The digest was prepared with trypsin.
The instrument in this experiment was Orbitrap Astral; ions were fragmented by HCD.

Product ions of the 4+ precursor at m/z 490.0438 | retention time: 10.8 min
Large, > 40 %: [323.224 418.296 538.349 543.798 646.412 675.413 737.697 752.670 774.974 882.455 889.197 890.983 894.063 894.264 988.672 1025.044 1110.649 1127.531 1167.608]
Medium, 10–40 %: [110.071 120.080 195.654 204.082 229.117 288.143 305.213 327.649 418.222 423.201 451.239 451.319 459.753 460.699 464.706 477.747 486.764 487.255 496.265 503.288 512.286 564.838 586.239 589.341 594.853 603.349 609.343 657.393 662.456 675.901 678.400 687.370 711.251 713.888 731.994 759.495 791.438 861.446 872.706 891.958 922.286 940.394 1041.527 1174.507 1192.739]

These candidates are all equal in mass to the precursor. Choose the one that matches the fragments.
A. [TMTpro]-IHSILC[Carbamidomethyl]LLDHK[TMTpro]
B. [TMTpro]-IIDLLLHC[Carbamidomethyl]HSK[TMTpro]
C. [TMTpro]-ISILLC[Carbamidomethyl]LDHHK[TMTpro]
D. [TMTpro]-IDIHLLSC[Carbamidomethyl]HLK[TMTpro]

Answer: B, [TMTpro]-IIDLLLHC[Carbamidomethyl]HSK[TMTpro]. Matched b and y ions: 2 for A, 8 for B, 2 for C and 3 for D.

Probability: 0.99
Identified fragments:
b3 646.41
b1 418.30
y2 538.35
y3 675.41
y1 451.32
y4++ 418.22
b4 759.50
y9++ 713.89
y5-H2O++ 477.75
y3-H2O 657.39
whole tag 305.21
imm. H 110.07